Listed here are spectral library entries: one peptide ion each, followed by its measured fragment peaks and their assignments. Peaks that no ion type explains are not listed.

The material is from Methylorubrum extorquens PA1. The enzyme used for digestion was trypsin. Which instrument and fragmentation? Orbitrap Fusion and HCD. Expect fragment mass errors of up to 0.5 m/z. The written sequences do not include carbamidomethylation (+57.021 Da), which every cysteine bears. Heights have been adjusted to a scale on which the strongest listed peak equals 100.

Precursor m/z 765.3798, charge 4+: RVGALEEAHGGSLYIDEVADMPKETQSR
| 482.53 | 37 | = b9++
| 620.26 | 52 | = y5
| 721.06 | 79 | = b14++
| 760.91 | 84 | = precursor-H2O++++
| 777.47 | 73 | = b15++
| 810.07 | 47 | = y14++
| 845.61 | 78 | = y7
| 891.53 | 59 | = y15++
| 899.72 | 100 | = b17++
| 976.47 | 35 | = y8
| 991.46 | 32 | = y17++
| 1020.09 | 36 | = y18++
| 1048.89 | 89 | = y19++
| 1091.66 | 29 | = y9
| 1162.57 | 43 | = y10
Reliability: very strong, 99%